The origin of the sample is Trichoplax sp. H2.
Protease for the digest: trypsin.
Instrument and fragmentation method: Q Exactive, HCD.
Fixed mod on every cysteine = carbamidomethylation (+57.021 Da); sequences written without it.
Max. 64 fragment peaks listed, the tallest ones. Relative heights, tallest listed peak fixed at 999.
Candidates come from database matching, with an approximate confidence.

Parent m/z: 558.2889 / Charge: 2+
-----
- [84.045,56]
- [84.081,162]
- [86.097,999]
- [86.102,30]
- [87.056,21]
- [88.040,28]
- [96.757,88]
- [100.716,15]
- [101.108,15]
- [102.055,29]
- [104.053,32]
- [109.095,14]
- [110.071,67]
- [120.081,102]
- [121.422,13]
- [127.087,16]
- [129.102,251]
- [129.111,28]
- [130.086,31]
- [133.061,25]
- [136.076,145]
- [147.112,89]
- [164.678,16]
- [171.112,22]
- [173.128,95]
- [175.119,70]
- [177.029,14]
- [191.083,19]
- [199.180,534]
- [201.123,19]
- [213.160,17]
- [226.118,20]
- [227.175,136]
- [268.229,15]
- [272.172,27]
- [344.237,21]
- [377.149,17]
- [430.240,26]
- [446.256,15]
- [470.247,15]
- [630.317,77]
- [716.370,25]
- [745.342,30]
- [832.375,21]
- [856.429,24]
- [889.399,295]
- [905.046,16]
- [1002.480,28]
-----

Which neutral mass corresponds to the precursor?
The neutral mass is 1114.563 Da, from (m/z − 1.00728) × 2.

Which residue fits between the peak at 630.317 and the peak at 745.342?
With a residue mass of 115.027, aspartate (D) matches the gap of 115.025.

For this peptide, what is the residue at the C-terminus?
R = arginine.

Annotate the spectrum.
mz,ion
175.119,y1 +R
272.172,y2 +P
430.240,y4 +TG
630.317,y6 +AE
745.342,y7 +D
832.375,y8 +S
889.399,y9 +G
1002.480,y10 +L
227.175,b2 +IL
199.180,a2
171.112,int(LG)
84.045,imm E-H2O
86.097,imm L/I
88.040,imm D
102.055,imm E

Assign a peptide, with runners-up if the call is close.
ILGSDAETGPR
Estimated confidence: high
Not ruled out: nothing close

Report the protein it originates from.
SUZ domain-containing protein (TRIADDRAFT_57681, B3S046, Trichoplax adhaerens), residues 105 to 115.

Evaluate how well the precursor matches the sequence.
Calculated m/z 558.2882 implies an error of +1.2 ppm.

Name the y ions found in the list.
y1, y2, y4, y6, y7, y8, y9 and y10.

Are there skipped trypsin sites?
Missed sites: 0.